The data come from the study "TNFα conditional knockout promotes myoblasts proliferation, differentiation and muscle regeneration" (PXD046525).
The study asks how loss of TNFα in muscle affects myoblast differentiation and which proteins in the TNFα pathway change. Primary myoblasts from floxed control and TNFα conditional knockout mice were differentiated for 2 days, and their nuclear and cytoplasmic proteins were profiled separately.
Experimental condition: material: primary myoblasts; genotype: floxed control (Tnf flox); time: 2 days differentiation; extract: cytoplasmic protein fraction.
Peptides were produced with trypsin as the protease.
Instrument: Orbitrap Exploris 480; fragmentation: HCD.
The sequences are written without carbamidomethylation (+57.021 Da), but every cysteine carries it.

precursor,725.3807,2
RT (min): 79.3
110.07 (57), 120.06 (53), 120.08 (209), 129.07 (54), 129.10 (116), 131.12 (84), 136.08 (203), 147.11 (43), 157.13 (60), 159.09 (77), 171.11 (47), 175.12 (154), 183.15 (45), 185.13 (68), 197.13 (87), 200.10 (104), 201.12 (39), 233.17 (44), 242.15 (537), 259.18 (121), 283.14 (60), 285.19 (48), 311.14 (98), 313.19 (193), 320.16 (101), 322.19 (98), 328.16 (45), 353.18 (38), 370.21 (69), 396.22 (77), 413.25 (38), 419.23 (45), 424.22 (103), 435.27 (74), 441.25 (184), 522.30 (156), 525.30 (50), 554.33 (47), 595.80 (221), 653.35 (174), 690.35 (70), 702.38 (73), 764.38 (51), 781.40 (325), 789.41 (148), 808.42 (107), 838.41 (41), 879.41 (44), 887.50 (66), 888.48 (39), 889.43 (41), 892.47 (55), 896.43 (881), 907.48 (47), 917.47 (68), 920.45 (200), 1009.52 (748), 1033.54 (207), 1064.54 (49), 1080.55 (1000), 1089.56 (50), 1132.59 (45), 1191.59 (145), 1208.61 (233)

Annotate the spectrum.
  120.08 imm(F)
  129.07 b2+
  157.13 int AL-CO
  175.12 y1+
  185.13 int AL
  200.10 int QA
  201.12 int SL
  242.15 b3+
  313.19 int ALQ
  322.19 y2+
  353.18 b4-NH3+
  370.21 b4+
  413.25 a5+
  424.22 b5-NH3+
  435.27 y3+
  441.25 b5+
  522.30 y4+
  554.33 b6+
  595.80 y10-H2O++
  653.35 y5+
  764.38 y6-NH3+
  781.40 y6+
  896.43 y7+
  1009.52 y8+
  1080.55 y9+
  1191.59 y10-NH3+
  1208.61 y10+

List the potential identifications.
GALQAIDQMSLFR
Probability correct: 99%
Competing matches: n/a

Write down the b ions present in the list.
b2, b3, b4, b5 and b6.